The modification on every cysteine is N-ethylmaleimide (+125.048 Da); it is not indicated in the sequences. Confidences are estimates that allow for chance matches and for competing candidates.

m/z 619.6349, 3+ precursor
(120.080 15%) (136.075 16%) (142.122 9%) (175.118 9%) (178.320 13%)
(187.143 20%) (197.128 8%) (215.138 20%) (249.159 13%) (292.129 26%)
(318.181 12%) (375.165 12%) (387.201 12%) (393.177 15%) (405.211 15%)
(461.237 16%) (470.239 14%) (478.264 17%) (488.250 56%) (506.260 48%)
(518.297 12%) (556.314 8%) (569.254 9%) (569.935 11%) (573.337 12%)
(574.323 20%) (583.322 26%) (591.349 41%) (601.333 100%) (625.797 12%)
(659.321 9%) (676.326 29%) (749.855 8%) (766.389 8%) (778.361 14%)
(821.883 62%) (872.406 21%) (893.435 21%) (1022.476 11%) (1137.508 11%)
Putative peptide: LTSGFTLDEPHHFAER
Certainty: very high
Modified residues: none
Formula: C83H121N23O26
Calculated monoisotopic mass: 1855.8853 Da
Cleavages seen: 11 of 15
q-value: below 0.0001
Measured neutral mass: 1855.883 Da
Peptide ends: one end was not made by the enzyme
Order not shown by the fragments: P10-H11, H12-E15
Explained peaks:
mz,ion
821.883,y14^2
488.250,b5-H2O
506.260,b5
676.326,y11^2
292.129,internal SGF
893.435,y7
872.406,y15^2
187.143,a2
215.138,b2
478.264,a5
393.177,internal TSGF
120.080,immonium F
778.361,y13^2
625.797,y10^2
1022.476,y8
1137.508,y9
569.254,y9^2
659.321,y5
175.118,y1
749.855,y12^2
197.128,b2-H2O

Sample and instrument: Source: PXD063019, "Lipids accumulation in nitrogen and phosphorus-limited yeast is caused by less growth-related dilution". Organisms in this study: Yarrowia lipolytica and Rhodotorula toruloides. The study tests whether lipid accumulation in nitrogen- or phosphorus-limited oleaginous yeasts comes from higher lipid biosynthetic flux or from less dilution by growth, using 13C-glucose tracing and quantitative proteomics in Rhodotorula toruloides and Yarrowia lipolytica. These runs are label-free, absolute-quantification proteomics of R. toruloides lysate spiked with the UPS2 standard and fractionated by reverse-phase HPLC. Protein cleavage by trypsin. Fragmentation mode: HCD.